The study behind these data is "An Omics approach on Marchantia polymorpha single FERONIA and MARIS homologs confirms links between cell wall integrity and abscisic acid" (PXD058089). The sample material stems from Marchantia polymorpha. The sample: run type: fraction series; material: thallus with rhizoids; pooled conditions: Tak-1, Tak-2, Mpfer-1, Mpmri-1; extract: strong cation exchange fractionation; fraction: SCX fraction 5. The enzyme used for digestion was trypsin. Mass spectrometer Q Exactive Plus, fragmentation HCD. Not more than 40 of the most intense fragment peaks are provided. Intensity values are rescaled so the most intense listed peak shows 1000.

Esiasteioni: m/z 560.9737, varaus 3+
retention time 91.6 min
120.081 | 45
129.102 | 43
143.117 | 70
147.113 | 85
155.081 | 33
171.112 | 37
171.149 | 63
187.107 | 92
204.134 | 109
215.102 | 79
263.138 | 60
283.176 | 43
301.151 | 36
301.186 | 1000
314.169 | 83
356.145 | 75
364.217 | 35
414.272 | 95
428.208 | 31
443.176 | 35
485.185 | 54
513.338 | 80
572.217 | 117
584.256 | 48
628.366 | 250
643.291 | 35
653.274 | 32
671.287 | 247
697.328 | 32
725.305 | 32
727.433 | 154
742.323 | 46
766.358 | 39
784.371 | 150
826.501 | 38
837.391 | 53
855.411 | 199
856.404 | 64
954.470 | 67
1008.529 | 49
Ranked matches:
  SPEEEVLAVVDVIPGK (very high)
Calculated monoisotopic mass: 1679.8982 Da | Error: +0.7 ppm | Share of listed intensity explained: 88% | Backbone bonds with an ion: 12 of 15 | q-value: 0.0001 | Protein match: 3'-5' exonuclease domain-containing protein (AXG93_1860s1420, A0A176VG23)
Peak labels: 129.102 y1-H2O+ | 143.117 AV-CO internal | 147.113 y1+ | 155.081 PG internal | 171.112 AV internal | 187.107 y2-NH3+ | 204.134 y2+ | 215.102 VD internal | 283.176 y3-H2O+ | 301.186 y3+ | 314.169 VVD internal | 356.145 PEE internal | 364.217 y7++ | 414.272 y4+ | 443.176 b4+ | 485.185 PEEE internal | 513.338 y5+ | 572.217 b5+ | 584.256 PEEEV internal | 628.366 y6+ | 643.291 a6+ | 653.274 b6-H2O+ | 671.287 b6+ | 727.433 y7+ | 766.358 b7-H2O+ | 784.371 b7+ | 826.501 y8+ | 837.391 b8-H2O+ | 855.411 b8+ | 954.470 b9+